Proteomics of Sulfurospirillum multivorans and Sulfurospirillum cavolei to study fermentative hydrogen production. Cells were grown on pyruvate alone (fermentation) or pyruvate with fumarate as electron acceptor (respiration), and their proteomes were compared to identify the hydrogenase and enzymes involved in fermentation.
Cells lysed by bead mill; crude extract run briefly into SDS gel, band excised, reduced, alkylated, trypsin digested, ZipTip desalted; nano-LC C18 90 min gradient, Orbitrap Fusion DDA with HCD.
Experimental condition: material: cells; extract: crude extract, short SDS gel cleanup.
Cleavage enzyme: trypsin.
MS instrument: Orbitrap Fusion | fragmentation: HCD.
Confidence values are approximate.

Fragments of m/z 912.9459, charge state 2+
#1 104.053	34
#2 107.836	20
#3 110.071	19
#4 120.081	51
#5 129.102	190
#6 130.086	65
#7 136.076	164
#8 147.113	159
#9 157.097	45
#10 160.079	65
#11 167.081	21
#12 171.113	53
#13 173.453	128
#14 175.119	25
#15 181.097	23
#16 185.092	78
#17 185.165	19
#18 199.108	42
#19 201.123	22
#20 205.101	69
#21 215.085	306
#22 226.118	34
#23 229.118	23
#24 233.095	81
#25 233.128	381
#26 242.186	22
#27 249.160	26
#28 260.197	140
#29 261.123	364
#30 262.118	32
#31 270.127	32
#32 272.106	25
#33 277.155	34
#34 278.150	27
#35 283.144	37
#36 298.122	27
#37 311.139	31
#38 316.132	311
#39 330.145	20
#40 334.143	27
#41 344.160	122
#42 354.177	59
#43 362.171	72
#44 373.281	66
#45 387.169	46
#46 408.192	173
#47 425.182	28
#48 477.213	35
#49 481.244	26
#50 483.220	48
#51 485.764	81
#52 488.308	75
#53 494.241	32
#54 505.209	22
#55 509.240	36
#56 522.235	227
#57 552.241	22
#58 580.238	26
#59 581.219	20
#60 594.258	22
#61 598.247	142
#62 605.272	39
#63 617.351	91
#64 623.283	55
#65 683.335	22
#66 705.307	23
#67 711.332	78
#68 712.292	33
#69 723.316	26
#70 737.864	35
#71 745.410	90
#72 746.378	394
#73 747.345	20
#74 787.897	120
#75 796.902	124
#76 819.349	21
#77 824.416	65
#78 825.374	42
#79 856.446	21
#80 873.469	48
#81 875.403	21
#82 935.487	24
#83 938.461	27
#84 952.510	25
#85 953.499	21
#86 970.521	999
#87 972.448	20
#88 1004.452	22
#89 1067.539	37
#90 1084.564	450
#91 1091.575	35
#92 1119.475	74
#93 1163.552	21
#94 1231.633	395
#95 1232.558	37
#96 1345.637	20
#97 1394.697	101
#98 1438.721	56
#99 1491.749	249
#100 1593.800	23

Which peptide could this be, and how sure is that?
MTTPYFNPQQEDILK
Estimated confidence: 99%
Other possibilities: -

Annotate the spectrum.
imm(M): 104.053
imm(F): 120.081
y1-H2O: 129.102
y1-NH3: 130.086
imm(Y): 136.076
y1: 147.113
internal TP-CO: 171.113
internal TP-H2O: 181.097
internal TP: 199.108
internal DI-CO: 201.123
a2: 205.101
b2-H2O: 215.085
internal PQ: 226.118
internal DI: 229.118
b2: 233.095
internal PY-CO: 233.128
y2-H2O: 242.186
y2: 260.197
internal PY: 261.123
internal FN: 262.118
internal YF-CO: 283.144
internal YF: 311.139
b3-H2O: 316.132
b3: 334.143
internal TPY-H2O: 344.160
internal PQQ: 354.177
internal TPY: 362.171
y3: 373.281
internal PYF: 408.192
internal YFN: 425.182
internal PQQE: 483.220
y8++: 485.764
y4: 488.308
internal TPYF: 509.240
internal PYFN: 522.235
b5: 594.258
internal PQQED: 598.247
y5: 617.351
internal PQQEDI: 711.332
b6-H2O: 723.316
y12-NH3++: 737.864
y6: 745.410
y12++: 746.378
internal PYFNPQ: 747.345
y13-H2O++: 787.897
y13++: 796.902
y7-NH3: 856.446
y7: 873.469
y8-H2O: 952.510
y8-NH3: 953.499
y8: 970.521
y9-NH3: 1067.539
y9: 1084.564
y10: 1231.633
y11: 1394.697
y12: 1491.749

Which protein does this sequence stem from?
CheY-P phosphatase CheC (cheC, A0AA86AQD6, Sulfurospirillum multivorans), residues 1 to 15.

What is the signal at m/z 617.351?
m/z 617.351: y5, the last 5 residues (EDILK), charge 1+.

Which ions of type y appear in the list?
y1, y2, y3, y4, y5, y6, y7, y8, y9, y10, y11, y12 and y13.